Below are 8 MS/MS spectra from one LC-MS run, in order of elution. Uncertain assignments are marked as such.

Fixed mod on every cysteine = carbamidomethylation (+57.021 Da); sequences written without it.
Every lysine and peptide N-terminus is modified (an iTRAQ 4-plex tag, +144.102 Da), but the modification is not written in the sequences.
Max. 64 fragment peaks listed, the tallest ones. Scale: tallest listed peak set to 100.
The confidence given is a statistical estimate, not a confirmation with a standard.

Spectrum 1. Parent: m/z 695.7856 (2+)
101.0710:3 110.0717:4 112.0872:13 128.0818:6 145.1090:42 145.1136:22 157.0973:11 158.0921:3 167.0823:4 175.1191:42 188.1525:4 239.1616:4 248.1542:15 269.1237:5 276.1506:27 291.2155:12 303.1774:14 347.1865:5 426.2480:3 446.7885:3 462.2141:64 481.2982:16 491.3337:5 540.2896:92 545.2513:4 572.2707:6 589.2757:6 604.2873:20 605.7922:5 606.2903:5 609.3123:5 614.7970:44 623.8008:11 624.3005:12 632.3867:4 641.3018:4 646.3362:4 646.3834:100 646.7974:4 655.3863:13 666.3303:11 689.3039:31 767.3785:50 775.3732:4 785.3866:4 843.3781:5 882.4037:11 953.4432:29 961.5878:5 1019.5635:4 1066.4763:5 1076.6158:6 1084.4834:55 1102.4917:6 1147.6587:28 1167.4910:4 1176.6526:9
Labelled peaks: 101.0710 [immonium Q]; 112.0872 [immonium R-NH3]; 145.1090 [whole tag]; 158.0921 [y1-NH3]; 175.1191 [y1]; 248.1542 [a1]; 276.1506 [b1]; 303.1774 [y2]; 347.1865 [b2]; 462.2141 [b3]; 540.2896 [y5-CH4SO]; 545.2513 [b4-H2O]; 604.2873 [y5]; 646.7974 [p-H3PO4²⁺]; 689.3039 [b6-H3PO4]; 843.3781 [b8-H3PO4]
Best candidate: MADTGS(ph)PGM(ox)QR (confidence 0.65); or MADT(ph)GSPGM(ox)QR (confidence 0.35)

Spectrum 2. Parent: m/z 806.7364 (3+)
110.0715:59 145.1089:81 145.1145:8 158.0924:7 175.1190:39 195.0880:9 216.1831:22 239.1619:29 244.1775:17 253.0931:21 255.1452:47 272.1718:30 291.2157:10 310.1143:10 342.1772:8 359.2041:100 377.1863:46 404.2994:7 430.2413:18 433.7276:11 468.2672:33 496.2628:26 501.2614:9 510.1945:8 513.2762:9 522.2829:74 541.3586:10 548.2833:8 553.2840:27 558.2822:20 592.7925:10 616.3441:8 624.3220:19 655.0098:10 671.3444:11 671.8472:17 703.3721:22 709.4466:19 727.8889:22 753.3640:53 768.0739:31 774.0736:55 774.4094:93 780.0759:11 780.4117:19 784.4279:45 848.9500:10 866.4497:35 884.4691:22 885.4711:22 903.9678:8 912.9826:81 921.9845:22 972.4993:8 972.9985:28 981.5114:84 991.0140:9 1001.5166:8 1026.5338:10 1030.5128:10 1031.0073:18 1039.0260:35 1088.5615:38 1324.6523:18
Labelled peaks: 110.0715 [immonium H]; 145.1089 [whole tag]; 158.0924 [y1-NH3]; 175.1190 [y1]; 195.0880 [int(HG)]; 216.1831 [a1]; 244.1775 [b1]; 253.0931 [int(DH)]; 255.1452 [y2-NH3]; 272.1718 [y2]; 310.1143 [int(DHG)]; 342.1772 [y3-NH3]; 359.2041 [b2]; 377.1863 [b6²⁺]; 430.2413 [y4]; 433.7276 [b7²⁺]; 468.2672 [a3]; 496.2628 [b3]; 510.1945 [int(ITQS(ph))]; 513.2762 [y10-H2O²⁺]; 522.2829 [y10²⁺]; 553.2840 [b4]; 616.3441 [y6]; 624.3220 [b5]; 671.3444 [y13-H3PO4²⁺]; 671.8472 [y13-H3PO4²⁺ 13C]; 703.3721 [y7]; 727.8889 [y14-H3PO4²⁺]; 753.3640 [b6]; 774.0736 [p-H3PO4³⁺]; 774.4094 [p-H3PO4³⁺ 13C]; 784.4279 [y15-H3PO4²⁺]; 848.9500 [y16-H3PO4²⁺]; 866.4497 [b7]; 884.4691 [y17-H3PO4²⁺]; 912.9826 [y18-H3PO4²⁺]; 981.5114 [b18-H3PO4²⁺]; 1026.5338 [y10-NH3]; 1039.0260 [y20-H3PO4²⁺]
Best candidate: VDHGAEIITQS(ph)PSRSSVASPR (confidence 0.85); or VDHGAEIIT(ph)QSPSRSSVASPR (confidence 0.15)

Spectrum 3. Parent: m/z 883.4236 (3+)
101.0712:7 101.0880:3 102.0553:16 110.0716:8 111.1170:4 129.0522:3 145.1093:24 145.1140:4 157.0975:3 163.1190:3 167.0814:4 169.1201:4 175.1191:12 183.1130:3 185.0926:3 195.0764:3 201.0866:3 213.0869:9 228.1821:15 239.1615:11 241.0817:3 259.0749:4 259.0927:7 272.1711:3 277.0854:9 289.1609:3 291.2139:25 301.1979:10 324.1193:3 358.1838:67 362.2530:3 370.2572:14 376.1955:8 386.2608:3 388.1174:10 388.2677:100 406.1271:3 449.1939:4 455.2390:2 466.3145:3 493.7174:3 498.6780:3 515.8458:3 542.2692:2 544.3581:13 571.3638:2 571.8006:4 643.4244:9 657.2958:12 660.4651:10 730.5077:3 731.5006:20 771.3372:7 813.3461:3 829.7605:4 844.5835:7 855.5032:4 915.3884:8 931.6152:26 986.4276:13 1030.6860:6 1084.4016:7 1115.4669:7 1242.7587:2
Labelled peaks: 102.0553 [immonium E]; 145.1093 [whole tag]; 157.0975 [int(PS-CO)]; 167.0814 [int(PS-H2O)]; 185.0926 [int(PS)]; 201.0866 [int(AE)]; 241.0817 [int(EE-H2O)]; 259.0749 [int(EM(ox)-H2O)]; 259.0927 [int(EE)]; 277.0854 [int(EM(ox))]; 289.1609 [b2]; 291.2139 [y1]; 358.1838 [b3-H3PO4]; 370.2572 [y2-H2O]; 388.1174 [int(EEM(ox)-H2O)]; 388.2677 [y2]; 406.1271 [int(EEM(ox))]; 455.2390 [b4-H3PO4]; 466.3145 [y6²⁺]; 515.8458 [y7²⁺]; 542.2692 [b5-H3PO4]; 544.3581 [int(SLAK)]; 571.3638 [y8-H2O²⁺]; 657.2958 [b6-H3PO4]; 660.4651 [y3]; 731.5006 [y4]; 771.3372 [b7-H3PO4]; 844.5835 [y5]; 915.3884 [b9-H3PO4]; 931.6152 [y6]; 986.4276 [b10-H3PO4]; 1030.6860 [y7]; 1084.4016 [b10]; 1115.4669 [b11-H3PO4]; 1242.7587 [y9-CH4SO]
Best candidate: SGS(ph)PSDNSGAEEM(ox)EVSLAKPK (confidence 0.50); or SGSPS(ph)DNSGAEEM(ox)EVSLAKPK (confidence 0.45)

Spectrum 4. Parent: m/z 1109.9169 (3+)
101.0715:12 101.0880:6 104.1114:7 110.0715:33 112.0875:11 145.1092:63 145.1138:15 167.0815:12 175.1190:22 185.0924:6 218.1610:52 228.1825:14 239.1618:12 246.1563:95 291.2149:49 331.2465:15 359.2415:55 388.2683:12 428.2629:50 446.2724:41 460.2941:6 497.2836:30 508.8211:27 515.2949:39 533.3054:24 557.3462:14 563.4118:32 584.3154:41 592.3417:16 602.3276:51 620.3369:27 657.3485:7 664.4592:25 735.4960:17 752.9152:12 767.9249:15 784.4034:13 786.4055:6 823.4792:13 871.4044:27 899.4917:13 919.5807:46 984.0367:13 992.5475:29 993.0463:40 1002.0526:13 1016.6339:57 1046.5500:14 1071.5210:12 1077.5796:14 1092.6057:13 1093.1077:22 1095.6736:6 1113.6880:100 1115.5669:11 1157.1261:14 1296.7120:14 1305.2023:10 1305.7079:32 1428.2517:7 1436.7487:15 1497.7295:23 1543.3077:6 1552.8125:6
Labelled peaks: 112.0875 [immonium R-NH3]; 145.1092 [whole tag]; 167.0815 [int(SP-H2O)]; 185.0924 [int(SP)]; 218.1610 [a1]; 246.1563 [b1]; 291.2149 [y1]; 331.2465 [a2]; 359.2415 [b2]; 428.2629 [b3-H2O]; 446.2724 [b3]; 460.2941 [y6²⁺]; 508.8211 [y7²⁺]; 515.2949 [b4-H2O]; 533.3054 [b4]; 557.3462 [y8²⁺]; 563.4118 [y2]; 592.3417 [a5]; 602.3276 [b5-H2O]; 620.3369 [b5]; 664.4592 [y3]; 735.4960 [y4]; 784.4034 [y12-H2O²⁺]; 786.4055 [b7-H2O]; 899.4917 [b8-H2O]; 919.5807 [y6]; 992.5475 [y17-H3PO4²⁺]; 993.0463 [y17-H3PO4²⁺ 13C]; 1016.6339 [y7]; 1046.5500 [b9]; 1092.6057 [y19-H3PO4²⁺]; 1093.1077 [y19-H3PO4²⁺ 13C]; 1095.6736 [y8-H2O]; 1113.6880 [y8]; 1115.5669 [b10-H2O]; 1157.1261 [y20-H3PO4²⁺]; 1305.7079 [y23-H3PO4²⁺]
Best candidate: TISSSPSIESLPGGREFTGS(ph)PPPSATKK (confidence 0.95)

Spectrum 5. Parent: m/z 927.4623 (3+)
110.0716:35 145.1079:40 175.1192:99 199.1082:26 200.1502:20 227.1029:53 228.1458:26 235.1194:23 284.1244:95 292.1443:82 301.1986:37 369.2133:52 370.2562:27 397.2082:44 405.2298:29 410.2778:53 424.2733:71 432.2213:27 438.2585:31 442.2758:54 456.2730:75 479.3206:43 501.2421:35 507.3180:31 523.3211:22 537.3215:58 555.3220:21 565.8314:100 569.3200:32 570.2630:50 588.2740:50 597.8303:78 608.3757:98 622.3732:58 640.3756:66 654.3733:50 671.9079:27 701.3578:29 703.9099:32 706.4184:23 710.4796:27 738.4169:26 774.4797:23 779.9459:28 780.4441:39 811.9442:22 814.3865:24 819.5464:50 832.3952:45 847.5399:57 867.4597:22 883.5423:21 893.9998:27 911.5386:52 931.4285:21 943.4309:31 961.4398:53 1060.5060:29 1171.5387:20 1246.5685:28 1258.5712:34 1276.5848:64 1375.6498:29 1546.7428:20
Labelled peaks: 110.0716 [immonium H]; 145.1079 [whole tag]; 175.1192 [y1]; 284.1244 [int(PEG)]; 292.1443 [b1]; 397.2082 [int(PEGI)]; 405.2298 [b2]; 432.2213 [y3]; 456.2730 [b5²⁺]; 501.2421 [y4-H3PO4]; 507.3180 [int(PKH)]; 569.3200 [b7²⁺]; 588.2740 [y5-H3PO4]; 597.8303 [b8²⁺]; 654.3733 [b9²⁺]; 701.3578 [y6-H3PO4]; 703.9099 [b10²⁺]; 710.4796 [b4-CH4SO]; 738.4169 [b11-H2O²⁺]; 774.4797 [b4]; 811.9442 [b12²⁺]; 832.3952 [y7-H3PO4]; 847.5399 [b5-CH4SO]; 883.5423 [a5]; 911.5386 [b5]; 961.4398 [y8-H3PO4]; 1060.5060 [y9-H3PO4]; 1276.5848 [y11-H3PO4]; 1375.6498 [y12-H3PO4]
Best candidate: M(ox)LPKHPEGIVSEVEMLSS(ph)QER (confidence 0.95)

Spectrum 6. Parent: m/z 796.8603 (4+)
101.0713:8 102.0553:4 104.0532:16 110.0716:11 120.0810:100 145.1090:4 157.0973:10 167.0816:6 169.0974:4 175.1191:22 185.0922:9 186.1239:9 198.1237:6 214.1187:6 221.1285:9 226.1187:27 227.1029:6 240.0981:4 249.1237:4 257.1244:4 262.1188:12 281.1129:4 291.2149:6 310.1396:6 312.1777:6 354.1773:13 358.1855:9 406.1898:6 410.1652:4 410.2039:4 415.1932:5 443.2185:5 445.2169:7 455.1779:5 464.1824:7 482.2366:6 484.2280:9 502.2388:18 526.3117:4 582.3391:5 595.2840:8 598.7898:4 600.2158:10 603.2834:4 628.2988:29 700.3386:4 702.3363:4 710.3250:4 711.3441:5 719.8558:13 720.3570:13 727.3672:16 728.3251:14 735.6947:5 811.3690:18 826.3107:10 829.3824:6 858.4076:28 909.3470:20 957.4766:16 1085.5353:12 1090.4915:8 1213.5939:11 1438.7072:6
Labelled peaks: 101.0713 [immonium Q]; 102.0553 [immonium E]; 104.0532 [immonium M]; 110.0716 [immonium H]; 120.0810 [immonium F]; 145.1090 [whole tag]; 157.0973 [int(VG)]; 167.0816 [int(PS-H2O)]; 175.1191 [y1]; 185.0922 [int(PS)]; 186.1239 [int(NV-CO)]; 198.1237 [int(PQ-CO)]; 214.1187 [int(NV)]; 221.1285 [int(TF-CO)]; 226.1187 [int(PQ)]; 227.1029 [int(PE)]; 249.1237 [int(TF)]; 257.1244 [int(QQ)]; 262.1188 [int(FN)]; 312.1777 [y2]; 354.1773 [int(PQQ)]; 358.1855 [b3-H3PO4]; 410.2039 [int(PSPQ)]; 443.2185 [y3]; 445.2169 [b4-H3PO4]; 482.2366 [int(PQQQ)]; 502.2388 [b5-H3PO4]; 598.7898 [y10-NH3²⁺]; 600.2158 [b5]; 628.2988 [y5]; 711.3441 [y12-NH3²⁺]; 719.8558 [y12²⁺]; 720.3570 [y12²⁺ 13C]; 727.3672 [y6]; 826.3107 [b7]; 829.3824 [b8-H3PO4]; 858.4076 [y7]; 909.3470 [b8-H2O]; 957.4766 [y8]; 1085.5353 [y9]; 1090.4915 [b10-H3PO4]; 1213.5939 [y10]; 1438.7072 [y12]
Best candidate: SGS(ph)SGPETFNVGSMPSPQQQVMVGQMHR (confidence 0.45); or S(ph)GSSGPETFNVGSMPSPQQQVMVGQMHR (confidence 0.35); or SGSS(ph)GPETFNVGSMPSPQQQVMVGQMHR (confidence 0.15)

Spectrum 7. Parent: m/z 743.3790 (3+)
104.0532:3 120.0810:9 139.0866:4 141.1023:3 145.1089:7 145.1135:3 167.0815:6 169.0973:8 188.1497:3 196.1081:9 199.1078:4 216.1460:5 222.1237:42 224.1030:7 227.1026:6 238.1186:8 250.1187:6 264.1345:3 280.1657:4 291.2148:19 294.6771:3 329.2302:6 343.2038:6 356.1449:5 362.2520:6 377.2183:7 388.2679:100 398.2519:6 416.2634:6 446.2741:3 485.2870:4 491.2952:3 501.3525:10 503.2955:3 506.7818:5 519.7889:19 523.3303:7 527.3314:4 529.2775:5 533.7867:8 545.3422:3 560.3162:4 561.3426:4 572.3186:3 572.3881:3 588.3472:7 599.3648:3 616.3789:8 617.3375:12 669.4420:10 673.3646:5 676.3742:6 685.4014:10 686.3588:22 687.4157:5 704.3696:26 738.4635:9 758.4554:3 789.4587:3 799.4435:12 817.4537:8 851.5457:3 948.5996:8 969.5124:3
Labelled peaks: 141.1023 [int(PA-CO)]; 145.1089 [whole tag]; 169.0973 [int(PA)]; 188.1497 [a1]; 216.1460 [b1]; 291.2148 [y1]; 329.2302 [b2]; 388.2679 [y2]; 398.2519 [b3-H2O]; 416.2634 [b3]; 485.2870 [b4-H2O]; 501.3525 [y3]; 503.2955 [b4]; 523.3303 [y9-H3PO4²⁺]; 560.3162 [b5]; 572.3186 [y9²⁺]; 572.3881 [y4]; 617.3375 [b6]; 669.4420 [y5]; 676.3742 [a7]; 686.3588 [b7-H2O]; 704.3696 [b7]; 738.4635 [y6-H3PO4]; 789.4587 [a8]; 799.4435 [b8-H2O]; 817.4537 [b8]; 851.5457 [y7-H3PO4]; 948.5996 [y8-H3PO4]
Best candidate: ALSSGGSITS(ph)PPLS(ph)PALPK (confidence 0.90); or ALSSGGSIT(ph)SPPLS(ph)PALPK (confidence 0.05)

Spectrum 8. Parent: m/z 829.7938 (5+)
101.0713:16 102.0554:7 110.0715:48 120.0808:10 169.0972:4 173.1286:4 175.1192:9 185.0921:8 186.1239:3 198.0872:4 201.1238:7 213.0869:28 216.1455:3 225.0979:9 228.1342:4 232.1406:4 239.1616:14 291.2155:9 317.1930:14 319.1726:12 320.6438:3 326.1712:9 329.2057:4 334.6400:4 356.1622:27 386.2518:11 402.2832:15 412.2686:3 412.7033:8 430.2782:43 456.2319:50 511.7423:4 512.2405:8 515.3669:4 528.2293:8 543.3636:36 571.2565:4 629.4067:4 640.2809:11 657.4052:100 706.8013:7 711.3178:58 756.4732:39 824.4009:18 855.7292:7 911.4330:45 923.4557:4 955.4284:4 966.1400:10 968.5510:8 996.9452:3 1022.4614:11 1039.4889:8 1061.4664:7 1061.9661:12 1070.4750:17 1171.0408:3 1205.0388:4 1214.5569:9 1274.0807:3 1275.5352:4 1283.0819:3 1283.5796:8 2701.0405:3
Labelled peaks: 101.0713 [immonium Q]; 102.0554 [immonium E]; 110.0715 [immonium H]; 173.1286 [int(LS-CO)]; 175.1192 [y1]; 185.0921 [int(PD-CO)]; 201.1238 [int(LS)]; 213.0869 [int(PD)]; 216.1455 [b1]; 225.0979 [int(HS)]; 228.1342 [int(LN)]; 232.1406 [y2]; 317.1930 [b2]; 319.1726 [y3]; 320.6438 [y6-H3PO4²⁺]; 326.1712 [int(PDL)]; 356.1622 [y7-H3PO4²⁺]; 402.2832 [a3]; 412.2686 [b3-H2O]; 412.7033 [y8-H3PO4²⁺]; 430.2782 [b3]; 456.2319 [y4]; 515.3669 [a4]; 528.2293 [int(PDLSD)]; 543.3636 [b4]; 571.2565 [y5]; 629.4067 [a5]; 640.2809 [y6-H3PO4]; 657.4052 [b5]; 711.3178 [y7-H3PO4]; 756.4732 [b6]; 824.4009 [y8-H3PO4]; 911.4330 [y9-H3PO4]; 968.5510 [b8]; 1039.4889 [y10-H3PO4]
Best candidate: ATLLNVPDLSDSIHSANASERDDISEIQSLAS(ph)DHSGR (confidence 0.90)

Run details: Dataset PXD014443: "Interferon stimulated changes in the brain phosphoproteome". The biological material was derived from Mus musculus. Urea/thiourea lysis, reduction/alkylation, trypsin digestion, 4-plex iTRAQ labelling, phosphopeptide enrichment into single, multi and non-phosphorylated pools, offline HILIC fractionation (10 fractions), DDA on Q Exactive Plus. Recorded for this sample: material: primary astrocytes; extract: singly phosphorylated peptides; fraction: 2. Digestion: trypsin.